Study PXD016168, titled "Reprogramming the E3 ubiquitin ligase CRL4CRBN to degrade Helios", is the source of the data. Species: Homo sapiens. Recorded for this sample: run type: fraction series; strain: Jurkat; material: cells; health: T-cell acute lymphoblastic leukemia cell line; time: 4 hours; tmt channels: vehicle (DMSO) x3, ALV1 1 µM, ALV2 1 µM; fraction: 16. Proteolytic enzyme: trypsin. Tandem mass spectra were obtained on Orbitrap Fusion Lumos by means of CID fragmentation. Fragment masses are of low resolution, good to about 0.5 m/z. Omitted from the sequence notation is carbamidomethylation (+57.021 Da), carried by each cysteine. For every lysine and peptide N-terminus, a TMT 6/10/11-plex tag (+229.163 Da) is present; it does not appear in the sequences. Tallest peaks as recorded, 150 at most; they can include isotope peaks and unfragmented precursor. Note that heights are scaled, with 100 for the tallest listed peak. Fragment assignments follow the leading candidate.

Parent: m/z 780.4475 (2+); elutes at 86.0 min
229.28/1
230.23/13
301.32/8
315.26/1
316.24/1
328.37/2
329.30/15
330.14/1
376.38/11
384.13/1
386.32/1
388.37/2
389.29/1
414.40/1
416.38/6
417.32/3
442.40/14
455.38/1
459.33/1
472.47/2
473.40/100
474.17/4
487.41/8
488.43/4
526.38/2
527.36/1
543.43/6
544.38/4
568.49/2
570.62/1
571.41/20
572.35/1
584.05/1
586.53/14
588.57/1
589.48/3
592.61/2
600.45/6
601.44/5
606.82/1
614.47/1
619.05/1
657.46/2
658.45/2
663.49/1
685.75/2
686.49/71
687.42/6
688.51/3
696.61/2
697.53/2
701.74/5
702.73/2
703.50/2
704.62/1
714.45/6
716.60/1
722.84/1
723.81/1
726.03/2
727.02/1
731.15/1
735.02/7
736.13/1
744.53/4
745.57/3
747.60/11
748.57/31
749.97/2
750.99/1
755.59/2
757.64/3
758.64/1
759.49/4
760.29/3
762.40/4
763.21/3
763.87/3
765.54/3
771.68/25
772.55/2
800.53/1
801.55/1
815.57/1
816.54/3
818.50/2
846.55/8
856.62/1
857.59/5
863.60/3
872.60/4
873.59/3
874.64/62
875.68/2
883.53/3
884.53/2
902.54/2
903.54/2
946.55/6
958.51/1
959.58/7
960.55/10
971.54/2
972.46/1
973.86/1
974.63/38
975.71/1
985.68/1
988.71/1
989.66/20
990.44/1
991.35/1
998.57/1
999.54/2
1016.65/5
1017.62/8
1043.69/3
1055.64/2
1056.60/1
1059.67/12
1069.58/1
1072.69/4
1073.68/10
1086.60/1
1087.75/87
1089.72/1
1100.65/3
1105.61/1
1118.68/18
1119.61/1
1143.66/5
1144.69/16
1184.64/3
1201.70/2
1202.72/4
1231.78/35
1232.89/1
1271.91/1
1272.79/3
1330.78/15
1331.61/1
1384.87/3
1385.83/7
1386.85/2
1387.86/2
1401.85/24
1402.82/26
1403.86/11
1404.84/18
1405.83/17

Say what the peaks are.
473.40: y2, 1087.75: b7, 686.49: b4, 874.64: y5, 974.63: b6, 1231.78: y8, 771.68: p-H2O^2+, 989.66: y6, 571.41: b3, 1118.68: y7, 329.30: b1, 442.40: b2, 586.53: y3, 1059.67: a7, 376.38: y1, 301.32: a1, 846.55: b5, 687.42: b4 M+1, 946.55: a6, 543.43: a3, 857.59: y5-NH3, 1184.64: b8, 1100.65: y7-H2O, 875.68: y5 M+1, 818.50: a5, 971.54: y6-H2O, 697.53: y4-NH3, 696.61: y4-H2O, 568.49: y3-H2O, 572.35: b3 M+1, 1232.89: y8 M+1, 972.46: y6-H2O M+1, 975.71: b6 M+1, 1119.61: y7 M+1

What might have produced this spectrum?
VLEDCQLPK (firm)

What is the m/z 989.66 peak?
Ion y6 is the peak at m/z 989.66: the last 6 residues (DCQLPK), charge 1+.